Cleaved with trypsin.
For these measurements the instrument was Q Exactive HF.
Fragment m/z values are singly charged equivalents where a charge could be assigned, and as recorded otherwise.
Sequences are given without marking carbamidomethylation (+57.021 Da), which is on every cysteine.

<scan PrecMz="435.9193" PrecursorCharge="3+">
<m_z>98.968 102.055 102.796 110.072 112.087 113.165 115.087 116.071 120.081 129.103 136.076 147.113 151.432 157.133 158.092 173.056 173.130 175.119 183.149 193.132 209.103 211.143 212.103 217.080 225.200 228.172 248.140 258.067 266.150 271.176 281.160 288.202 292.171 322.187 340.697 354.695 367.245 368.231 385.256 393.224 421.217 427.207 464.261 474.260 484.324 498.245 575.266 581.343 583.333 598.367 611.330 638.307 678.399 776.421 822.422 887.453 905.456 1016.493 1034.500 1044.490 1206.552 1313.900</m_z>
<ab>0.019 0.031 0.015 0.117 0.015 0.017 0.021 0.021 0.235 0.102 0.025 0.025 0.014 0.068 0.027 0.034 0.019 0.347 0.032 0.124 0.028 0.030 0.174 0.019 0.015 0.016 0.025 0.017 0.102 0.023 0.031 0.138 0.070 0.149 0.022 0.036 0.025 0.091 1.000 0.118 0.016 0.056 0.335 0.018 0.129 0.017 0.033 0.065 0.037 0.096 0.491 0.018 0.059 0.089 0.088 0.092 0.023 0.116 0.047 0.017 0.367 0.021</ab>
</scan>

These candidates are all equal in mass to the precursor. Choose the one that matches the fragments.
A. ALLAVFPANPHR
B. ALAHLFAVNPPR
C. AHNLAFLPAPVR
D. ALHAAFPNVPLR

Option: D; peptide: ALHAAFPNVPLR.

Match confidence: near certain
Peak annotations:
385.256 y3
611.330 b6
175.119 y1
464.261 b5
120.081 F immonium
212.103 int PN
322.187 b3
288.202 y2
484.324 y4
193.132 y3++
393.224 b4
110.072 H immonium
598.367 y5
368.231 y3-NH3
822.422 b8
157.133 a2
581.343 y5-NH3
678.399 y6-NH3
427.207 int HAAF
583.333 a6
354.695 b7++
183.149 int PL-CO
211.143 int PL
209.103 int HA
158.092 y1-NH3
367.245 y3-H2O
271.176 y2-NH3
112.087 R-NH3 immonium